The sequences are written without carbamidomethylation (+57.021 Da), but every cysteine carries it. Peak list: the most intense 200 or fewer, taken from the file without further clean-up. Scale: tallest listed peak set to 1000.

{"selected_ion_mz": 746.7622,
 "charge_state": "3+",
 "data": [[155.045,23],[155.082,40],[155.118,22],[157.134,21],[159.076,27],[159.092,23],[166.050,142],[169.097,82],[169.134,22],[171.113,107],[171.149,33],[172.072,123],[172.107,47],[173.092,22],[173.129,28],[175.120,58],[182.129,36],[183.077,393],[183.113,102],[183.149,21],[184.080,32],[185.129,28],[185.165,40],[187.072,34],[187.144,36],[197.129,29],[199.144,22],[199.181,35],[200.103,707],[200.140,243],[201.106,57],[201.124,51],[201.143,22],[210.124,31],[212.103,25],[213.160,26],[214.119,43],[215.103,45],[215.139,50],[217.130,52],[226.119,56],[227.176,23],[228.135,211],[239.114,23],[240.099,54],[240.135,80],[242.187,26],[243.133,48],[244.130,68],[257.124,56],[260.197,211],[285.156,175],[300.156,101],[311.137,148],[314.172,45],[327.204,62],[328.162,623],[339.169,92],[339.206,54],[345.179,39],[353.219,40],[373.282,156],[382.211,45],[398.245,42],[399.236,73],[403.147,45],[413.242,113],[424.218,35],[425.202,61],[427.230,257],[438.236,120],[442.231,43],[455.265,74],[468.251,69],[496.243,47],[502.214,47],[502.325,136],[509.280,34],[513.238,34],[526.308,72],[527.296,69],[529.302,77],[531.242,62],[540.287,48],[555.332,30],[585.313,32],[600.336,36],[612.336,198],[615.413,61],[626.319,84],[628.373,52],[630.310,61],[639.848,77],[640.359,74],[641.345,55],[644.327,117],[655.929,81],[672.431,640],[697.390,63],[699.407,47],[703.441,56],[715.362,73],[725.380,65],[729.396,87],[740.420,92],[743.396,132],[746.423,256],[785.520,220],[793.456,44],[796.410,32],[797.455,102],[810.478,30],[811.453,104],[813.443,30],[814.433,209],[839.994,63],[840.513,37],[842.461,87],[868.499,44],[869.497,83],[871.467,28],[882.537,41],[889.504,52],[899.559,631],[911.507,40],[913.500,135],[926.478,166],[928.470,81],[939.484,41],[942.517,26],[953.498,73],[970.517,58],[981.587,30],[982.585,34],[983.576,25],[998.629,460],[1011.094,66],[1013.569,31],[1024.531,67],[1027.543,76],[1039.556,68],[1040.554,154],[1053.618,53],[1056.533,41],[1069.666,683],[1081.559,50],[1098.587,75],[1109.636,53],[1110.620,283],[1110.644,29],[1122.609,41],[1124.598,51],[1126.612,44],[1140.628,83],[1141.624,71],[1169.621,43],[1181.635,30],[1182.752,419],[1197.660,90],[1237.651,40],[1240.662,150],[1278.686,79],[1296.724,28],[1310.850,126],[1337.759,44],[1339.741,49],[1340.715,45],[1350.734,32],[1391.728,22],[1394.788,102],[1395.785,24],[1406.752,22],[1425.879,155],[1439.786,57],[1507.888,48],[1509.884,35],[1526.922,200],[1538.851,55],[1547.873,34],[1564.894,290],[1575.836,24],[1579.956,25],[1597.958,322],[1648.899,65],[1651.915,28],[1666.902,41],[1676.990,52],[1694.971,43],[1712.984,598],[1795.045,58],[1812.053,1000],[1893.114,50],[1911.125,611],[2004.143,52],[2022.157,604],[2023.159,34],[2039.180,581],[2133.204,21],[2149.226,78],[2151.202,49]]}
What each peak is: y2 at 260.197 | y3 at 373.282 | y3²⁺ at 187.144 | y4 at 502.325 | y5 at 615.413 | y6 at 672.431 | y7 at 785.520 | y8 at 899.559 | y9 at 998.629 | y10 at 1069.666 | y11 at 1182.752 | y12 at 1310.850 | y12²⁺ at 655.929 | y13 at 1425.879 | y14 at 1526.922 | y15 at 1597.958 | y16 at 1712.984 | y17 at 1812.053 | y18 at 1911.125 | y19 at 2039.180 | b2 at 200.103 | b3 at 328.162 | b4 at 427.230 | b10 at 1056.533 | b11 at 1169.621 | b11²⁺ at 585.313 | b12 at 1240.662 | y2-H2O at 242.187 | y8-NH3 at 882.537 | y14-NH3 at 1509.884 | y15-H2O at 1579.956 | y16-H2O at 1694.971 | y18-H2O at 1893.114 | y19-NH3 at 2022.157 | y19-H2O²⁺ at 1011.094 | y20-H2O at 2149.226 | b2-NH3 at 183.077 | b3-NH3 at 311.137 | a2 at 172.107 | a4 at 399.236 | a11 at 1141.624 | internal-AT-H2O at 155.082 | internal-LA-CO at 157.134 | internal-DA-CO at 159.076 | internal-AV at 171.113 | internal-VV-CO at 171.149 | internal-AT at 173.092 | internal-LA at 185.129 | internal-DA at 187.072 | internal-VV at 199.144 | internal-IL-CO at 199.181 | internal-QV-CO at 200.140 | internal-VN at 214.119 | internal-VD at 215.103 | internal-LE-CO at 215.139 | internal-IL at 227.176 | internal-QV at 228.135 | internal-LE at 243.133 | internal-DK at 244.130 | internal-QQ at 257.124 | internal-AVN at 285.156 | internal-GLE at 300.156 | internal-VVD at 314.172 | internal-QVV at 327.204 | internal-TDK at 345.179 | internal-DATD at 403.147 | internal-IGLE at 413.242 | internal-QVVD at 442.231 | internal-QQVV at 455.265 | b2-NH3 iso1 at 184.080 | b2 iso1 at 201.106 | internal-QV-CO iso1 at 201.143 | y19-NH3 iso1 at 2023.159
Rank 1: AQQVVDATDKLAVNIGLEILK
Conf.: high
Share of listed intensity explained: 61%
Neutral mass: 2237.265 Da
Order taken from the database: A1-Q2, L20-K21

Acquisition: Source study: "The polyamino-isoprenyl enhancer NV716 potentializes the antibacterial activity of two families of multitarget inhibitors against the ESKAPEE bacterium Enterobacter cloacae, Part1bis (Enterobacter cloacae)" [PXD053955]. Derived from Enterobacter cloacae. Recorded for this sample: strain: ATCC 23355; material: cell lysate; extract: streptavidin enrichment of click-labelled proteins. The proteins had been digested by trypsin. Instrument: Q Exactive Plus. Fragment peaks have been charge-reduced to 1+ wherever their charge could be determined.